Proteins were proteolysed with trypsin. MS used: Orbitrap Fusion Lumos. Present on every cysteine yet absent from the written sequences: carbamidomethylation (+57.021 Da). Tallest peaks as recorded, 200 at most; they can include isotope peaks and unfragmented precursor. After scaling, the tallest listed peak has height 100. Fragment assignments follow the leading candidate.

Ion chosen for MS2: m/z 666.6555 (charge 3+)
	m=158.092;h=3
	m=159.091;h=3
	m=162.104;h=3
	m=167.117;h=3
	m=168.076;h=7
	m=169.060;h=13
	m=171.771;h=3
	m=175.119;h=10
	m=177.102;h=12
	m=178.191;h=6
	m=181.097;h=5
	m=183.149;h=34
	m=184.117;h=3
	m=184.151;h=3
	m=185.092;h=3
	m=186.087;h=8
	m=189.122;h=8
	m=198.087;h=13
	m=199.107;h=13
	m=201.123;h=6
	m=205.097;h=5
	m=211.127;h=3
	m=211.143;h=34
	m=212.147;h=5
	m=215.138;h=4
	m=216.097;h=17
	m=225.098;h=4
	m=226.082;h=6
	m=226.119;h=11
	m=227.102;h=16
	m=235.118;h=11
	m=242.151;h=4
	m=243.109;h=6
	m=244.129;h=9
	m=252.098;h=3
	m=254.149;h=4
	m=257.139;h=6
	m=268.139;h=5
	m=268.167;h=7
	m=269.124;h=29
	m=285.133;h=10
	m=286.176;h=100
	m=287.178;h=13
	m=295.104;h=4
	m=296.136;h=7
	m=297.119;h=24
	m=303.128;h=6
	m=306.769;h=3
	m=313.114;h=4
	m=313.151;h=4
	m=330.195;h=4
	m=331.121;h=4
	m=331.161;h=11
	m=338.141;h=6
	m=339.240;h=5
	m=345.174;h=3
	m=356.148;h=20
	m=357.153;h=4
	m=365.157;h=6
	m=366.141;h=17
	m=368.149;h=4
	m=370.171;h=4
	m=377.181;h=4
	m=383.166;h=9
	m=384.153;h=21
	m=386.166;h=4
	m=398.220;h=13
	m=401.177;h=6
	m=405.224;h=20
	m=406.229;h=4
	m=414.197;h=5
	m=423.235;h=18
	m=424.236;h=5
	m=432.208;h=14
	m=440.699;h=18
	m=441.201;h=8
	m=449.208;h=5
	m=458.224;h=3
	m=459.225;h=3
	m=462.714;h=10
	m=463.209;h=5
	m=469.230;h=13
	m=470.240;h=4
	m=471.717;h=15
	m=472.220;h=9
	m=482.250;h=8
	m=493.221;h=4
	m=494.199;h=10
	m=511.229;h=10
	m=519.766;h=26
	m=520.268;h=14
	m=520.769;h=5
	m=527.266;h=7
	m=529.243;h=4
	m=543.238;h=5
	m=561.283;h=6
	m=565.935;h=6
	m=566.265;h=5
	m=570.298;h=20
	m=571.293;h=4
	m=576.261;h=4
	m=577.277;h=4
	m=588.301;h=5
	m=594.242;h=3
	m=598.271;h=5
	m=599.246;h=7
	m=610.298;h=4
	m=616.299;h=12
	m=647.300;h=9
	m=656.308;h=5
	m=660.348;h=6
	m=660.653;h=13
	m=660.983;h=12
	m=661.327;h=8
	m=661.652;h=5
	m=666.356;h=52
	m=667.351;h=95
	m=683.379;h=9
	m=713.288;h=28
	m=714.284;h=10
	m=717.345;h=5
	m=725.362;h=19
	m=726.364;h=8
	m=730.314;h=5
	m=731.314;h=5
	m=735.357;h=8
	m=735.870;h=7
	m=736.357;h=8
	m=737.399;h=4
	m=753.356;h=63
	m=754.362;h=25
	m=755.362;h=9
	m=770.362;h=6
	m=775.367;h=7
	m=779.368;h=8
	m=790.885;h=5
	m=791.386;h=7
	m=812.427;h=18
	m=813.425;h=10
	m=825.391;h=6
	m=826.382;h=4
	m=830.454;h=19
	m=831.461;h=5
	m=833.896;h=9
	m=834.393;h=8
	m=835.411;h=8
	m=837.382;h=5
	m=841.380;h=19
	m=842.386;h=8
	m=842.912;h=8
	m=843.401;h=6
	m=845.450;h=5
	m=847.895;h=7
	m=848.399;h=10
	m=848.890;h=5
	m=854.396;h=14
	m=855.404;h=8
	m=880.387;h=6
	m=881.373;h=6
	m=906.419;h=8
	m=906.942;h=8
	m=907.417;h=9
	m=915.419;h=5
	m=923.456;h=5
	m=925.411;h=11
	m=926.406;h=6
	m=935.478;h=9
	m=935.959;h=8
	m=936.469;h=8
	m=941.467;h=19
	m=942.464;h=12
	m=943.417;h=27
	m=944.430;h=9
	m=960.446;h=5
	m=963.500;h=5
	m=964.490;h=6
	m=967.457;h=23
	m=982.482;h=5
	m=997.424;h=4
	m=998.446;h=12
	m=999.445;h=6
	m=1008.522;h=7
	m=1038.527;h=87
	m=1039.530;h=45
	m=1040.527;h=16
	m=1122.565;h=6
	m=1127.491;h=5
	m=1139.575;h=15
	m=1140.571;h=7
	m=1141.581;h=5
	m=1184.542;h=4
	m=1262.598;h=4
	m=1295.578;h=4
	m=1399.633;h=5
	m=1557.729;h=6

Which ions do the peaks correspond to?
y2 +LG = 189.122, y3 +P = 286.176, y4 +H = 423.235, y5 +F = 570.298, y6 +L = 683.379, y7 +E = 812.427, y8 +E = 941.467, y9 +P = 1038.527, y9^2+ = 519.766, y10 +T = 1139.575, y13^2+ +SDK = 735.357, y15^2+ +SQ = 842.912, y17^2+ +GA = 906.942, b2 +QG = 186.087, b3 +G = 243.109, b5 +AS = 401.177, b6 +Q = 529.243, b10 = 960.446, y3-H2O = 268.167, y4-H2O = 405.224, y8-H2O = 923.456, y10-H2O^2+ = 561.283, y14-NH3^2+ = 790.885, y15-H2O^2+ = 833.896, b2-H2O = 168.076, b2-NH3 = 169.060, b3-H2O = 225.098, b3-NH3 = 226.082, b4-H2O = 296.136, b4-NH3 = 297.119, b5-H2O = 383.166, b5-NH3 = 384.153, b6-H2O = 511.229, b7-NH3 = 599.246, b8-H2O = 713.288, b9-H2O = 841.380, b10-NH3 = 943.417, b10-H2O^2+ = 471.717, b15-H2O = 1557.729, b15-H2O^2+ = 779.368, b16-H2O^2+ = 847.895, a2 = 158.092, precursor-H2O^3+ = 660.653, int TP-H2O = 181.097, int PL-CO = 183.149, int SQ-H2O = 198.087, int TP = 199.107, int PL = 211.143, int SQ = 216.097, int PE = 227.102, int HP = 235.118, int DK = 244.129, int FH-CO = 257.139, int FH = 285.133, int SQS = 303.128, int QSD-H2O = 313.114, int SDK-H2O = 313.151, int QSD = 331.121, int SDK = 331.161, int DKT = 345.174, int LFH = 398.220, int SDKT = 432.208, int PEEL = 469.230, int PEELF = 616.299, int PEELFH = 753.356, int PL-CO 13C = 184.151, int PL 13C = 212.147, y3 13C = 287.178, y4-H2O 13C = 406.229, y4 13C = 424.236, b10-H2O^2+ 13C = 472.220, y9^2+ 13C = 520.268, y9^2+ 13C2 = 520.769, precursor-H2O^3+ 13C = 660.983, int PEELFH 13C = 754.362, int PEELFH 13C2 = 755.362, y14-NH3^2+ 13C = 791.386, y7 13C = 813.425, y15-H2O^2+ 13C = 834.393, b9-H2O 13C = 842.386, b16-H2O^2+ 13C = 848.399, y8 13C = 942.464, y9 13C = 1039.530, y9 13C2 = 1040.527, y10 13C = 1140.571, y10 13C2 = 1141.581

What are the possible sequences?
QGGASQSDKTPEELFHPLG
Match probability: 0.99

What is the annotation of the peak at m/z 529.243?
m/z 529.243: b6, the first 6 residues (QGGASQ), charge 1+.

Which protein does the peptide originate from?
Solute carrier family 2, facilitated glucose transporter member 1 (SLC2A1, P11166), residues 469 to 487.

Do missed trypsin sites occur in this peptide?
Yes, 1; the enzyme did not cut after K9.